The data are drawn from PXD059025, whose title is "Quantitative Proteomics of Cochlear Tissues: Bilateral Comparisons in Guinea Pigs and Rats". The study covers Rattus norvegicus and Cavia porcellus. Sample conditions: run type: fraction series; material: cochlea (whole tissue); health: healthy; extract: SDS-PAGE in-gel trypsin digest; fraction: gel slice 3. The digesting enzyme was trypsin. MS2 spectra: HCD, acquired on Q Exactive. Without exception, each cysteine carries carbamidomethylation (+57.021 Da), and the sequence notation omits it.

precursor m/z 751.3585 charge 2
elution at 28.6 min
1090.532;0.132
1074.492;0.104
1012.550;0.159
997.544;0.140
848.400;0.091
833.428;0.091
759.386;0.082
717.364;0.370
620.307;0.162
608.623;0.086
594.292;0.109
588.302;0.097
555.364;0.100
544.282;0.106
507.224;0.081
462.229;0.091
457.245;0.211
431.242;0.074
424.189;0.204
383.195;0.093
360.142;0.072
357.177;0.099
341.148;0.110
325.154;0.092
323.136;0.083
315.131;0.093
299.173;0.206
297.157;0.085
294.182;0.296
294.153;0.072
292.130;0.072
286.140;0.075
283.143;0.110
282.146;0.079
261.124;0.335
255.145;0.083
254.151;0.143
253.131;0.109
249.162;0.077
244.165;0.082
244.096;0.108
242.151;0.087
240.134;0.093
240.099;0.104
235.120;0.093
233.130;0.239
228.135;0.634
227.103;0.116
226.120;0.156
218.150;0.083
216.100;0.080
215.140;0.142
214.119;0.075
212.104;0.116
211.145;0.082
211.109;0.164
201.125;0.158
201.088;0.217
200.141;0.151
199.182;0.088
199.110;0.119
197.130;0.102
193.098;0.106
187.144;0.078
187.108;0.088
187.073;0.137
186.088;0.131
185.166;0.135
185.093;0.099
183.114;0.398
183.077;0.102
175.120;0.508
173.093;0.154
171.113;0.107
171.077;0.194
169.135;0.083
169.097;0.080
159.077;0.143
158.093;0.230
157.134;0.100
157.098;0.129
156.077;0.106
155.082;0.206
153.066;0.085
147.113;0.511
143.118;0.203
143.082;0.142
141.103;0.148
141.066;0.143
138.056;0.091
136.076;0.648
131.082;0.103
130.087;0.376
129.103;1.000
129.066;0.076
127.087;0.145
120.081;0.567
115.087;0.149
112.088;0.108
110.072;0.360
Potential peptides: {"LNAENNEPYYFK": "almost certain, 99%"}
Chemical formula: C69H96N16O22
Precursor mass error: +9.3 ppm
Share of listed intensity explained: 37%
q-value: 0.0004
Protein's organism: Cavia porcellus
Annotated peaks:
129.103,y1-H2O+
136.076,immonium Y
228.135,b2+
120.081,immonium F
147.113,y1+
130.087,y1-NH3+
717.364,y5+
294.182,y2+
457.245,y3+
299.173,b3+
424.189,int PYY
211.109,b2-NH3+
620.307,y4+
200.141,a2+
341.148,int NEP
1074.492,y8+
315.131,int NAE
323.136,int NEP-H2O
282.146,b3-NH3+